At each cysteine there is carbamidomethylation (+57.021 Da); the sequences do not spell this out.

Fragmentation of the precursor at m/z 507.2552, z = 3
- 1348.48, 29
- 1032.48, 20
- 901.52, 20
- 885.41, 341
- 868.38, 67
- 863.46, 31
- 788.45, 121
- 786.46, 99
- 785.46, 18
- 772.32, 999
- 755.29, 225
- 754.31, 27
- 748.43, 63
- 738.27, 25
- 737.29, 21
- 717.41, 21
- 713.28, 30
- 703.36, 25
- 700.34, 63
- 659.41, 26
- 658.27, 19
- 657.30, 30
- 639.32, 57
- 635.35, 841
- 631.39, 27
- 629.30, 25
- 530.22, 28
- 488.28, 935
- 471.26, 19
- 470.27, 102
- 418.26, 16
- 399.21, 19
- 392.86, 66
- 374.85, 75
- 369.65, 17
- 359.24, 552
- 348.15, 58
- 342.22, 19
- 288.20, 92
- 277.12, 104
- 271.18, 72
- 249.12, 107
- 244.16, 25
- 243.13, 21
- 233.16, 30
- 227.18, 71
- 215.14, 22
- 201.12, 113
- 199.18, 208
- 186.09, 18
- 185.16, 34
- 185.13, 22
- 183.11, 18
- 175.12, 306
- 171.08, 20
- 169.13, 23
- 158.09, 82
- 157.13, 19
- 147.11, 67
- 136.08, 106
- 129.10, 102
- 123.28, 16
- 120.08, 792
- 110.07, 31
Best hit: NQREEDLFEALR (prob. 99%)
Calculated mass: 1518.7427 Da
From protein: NIMA-interacting protein TinC (BJF96_g4267, A0A2J8D4H3)
Species: Verticillium dahliae
Residues the ladder does not order: none
Peaks accounted for: y1 +R at 175.12, y2 +L at 288.20, y3 +A at 359.24, y4 +E at 488.28, y5 +F at 635.35, y6 +L at 748.43, y7 +D at 863.46, y10²⁺ +REE at 639.32, y11²⁺ +Q at 703.36, b3 +NQR at 399.21, b5 +EE at 657.30, b6 +D at 772.32, b7 +L at 885.41, b8 +F at 1032.48, y1-NH3 at 158.09, y2-NH3 at 271.18, y3-NH3 at 342.22, y4-H2O at 470.27, y4-NH3 at 471.26, b6-H2O at 754.31, b6-NH3 at 755.29, b7-NH3 at 868.38, a5 at 629.30, internal-AL-CO at 157.13, internal-AL at 185.13, internal-FE-CO at 249.12, internal-FE at 277.12, internal-FEA at 348.15, internal-REED at 530.22, immonium F at 120.08

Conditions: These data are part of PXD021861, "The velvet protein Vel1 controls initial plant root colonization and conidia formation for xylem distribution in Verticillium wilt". Species: Verticillium dahliae JR2. Recorded for this sample: strain: JR2; material: mycelium; medium: potato dextrose medium; time: 72 h growth; extract: GFP-Trap affinity pull-down. Peptides were generated by digestion with trypsin. The measurements were made on Q Exactive HF. Peaks come from MaxQuant's processed lists, in which most multiply charged fragments are given as 1+.